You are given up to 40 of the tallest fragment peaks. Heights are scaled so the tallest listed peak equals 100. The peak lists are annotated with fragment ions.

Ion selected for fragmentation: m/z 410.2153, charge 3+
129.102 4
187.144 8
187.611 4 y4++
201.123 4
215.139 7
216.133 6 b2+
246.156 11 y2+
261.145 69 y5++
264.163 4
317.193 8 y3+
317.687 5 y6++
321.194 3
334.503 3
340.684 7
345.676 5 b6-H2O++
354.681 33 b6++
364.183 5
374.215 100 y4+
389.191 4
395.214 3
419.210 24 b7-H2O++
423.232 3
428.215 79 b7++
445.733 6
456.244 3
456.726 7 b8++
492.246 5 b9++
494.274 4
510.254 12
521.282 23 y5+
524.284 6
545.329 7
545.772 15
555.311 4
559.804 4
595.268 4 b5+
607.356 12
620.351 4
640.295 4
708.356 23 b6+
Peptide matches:
1. SKYTDLFGAAR	99%
PTMs: none
Chemical formula: C55H85N15O17
Theoretical neutral mass: 1227.6248 Da
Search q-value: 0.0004

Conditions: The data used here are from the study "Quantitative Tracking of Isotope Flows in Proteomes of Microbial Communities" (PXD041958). Conditions of this sample: organism: acid mine drainage microbial community; material: biofilm; time: time point 0; setting: laboratory bioreactor, 40 °C, aerobic. Protein digestion was performed with trypsin. Acquired on LTQ Orbitrap Velos with CID.